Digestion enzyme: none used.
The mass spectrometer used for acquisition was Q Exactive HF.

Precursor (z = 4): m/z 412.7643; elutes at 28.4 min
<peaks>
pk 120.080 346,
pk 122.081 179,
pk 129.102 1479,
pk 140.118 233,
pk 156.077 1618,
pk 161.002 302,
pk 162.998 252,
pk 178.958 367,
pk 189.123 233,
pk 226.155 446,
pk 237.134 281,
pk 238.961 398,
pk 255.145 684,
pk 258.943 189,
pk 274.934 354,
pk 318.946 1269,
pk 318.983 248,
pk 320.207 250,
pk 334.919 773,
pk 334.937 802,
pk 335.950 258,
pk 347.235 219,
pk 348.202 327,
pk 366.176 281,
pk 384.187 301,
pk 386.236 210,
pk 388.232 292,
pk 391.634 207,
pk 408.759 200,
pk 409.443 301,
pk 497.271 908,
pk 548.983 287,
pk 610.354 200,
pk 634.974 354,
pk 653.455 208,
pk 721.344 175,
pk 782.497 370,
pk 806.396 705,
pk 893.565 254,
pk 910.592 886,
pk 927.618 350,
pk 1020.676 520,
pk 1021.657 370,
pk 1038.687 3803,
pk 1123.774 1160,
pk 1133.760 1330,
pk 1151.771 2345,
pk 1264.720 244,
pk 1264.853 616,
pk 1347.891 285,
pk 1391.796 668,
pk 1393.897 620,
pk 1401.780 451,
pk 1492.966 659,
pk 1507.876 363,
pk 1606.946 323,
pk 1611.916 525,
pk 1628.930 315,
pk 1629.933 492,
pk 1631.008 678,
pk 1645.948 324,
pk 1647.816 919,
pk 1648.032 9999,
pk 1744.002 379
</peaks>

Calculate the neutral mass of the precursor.
(m/z − 1.00728) × 4 = 1647.028 Da.

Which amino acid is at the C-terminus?
H = histidine.

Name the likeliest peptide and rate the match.
RKIVREKKILEVH [99%]

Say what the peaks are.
{"1648.032": "p", "1038.687": "b8", "1151.771": "b9", "156.077": "y1", "1133.760": "b9-H2O", "1123.774": "a9", "497.271": "y4", "910.592": "b7", "255.145": "y2", "1492.966": "b12", "1393.897": "b11", "1264.853": "b10", "1020.676": "b8-H2O", "1021.657": "b8-NH3", "782.497": "b6", "384.187": "y3", "237.134": "y2-H2O", "366.176": "y3-H2O", "893.565": "b7-NH3", "386.236": "int EKK", "653.455": "b5", "610.354": "y5"}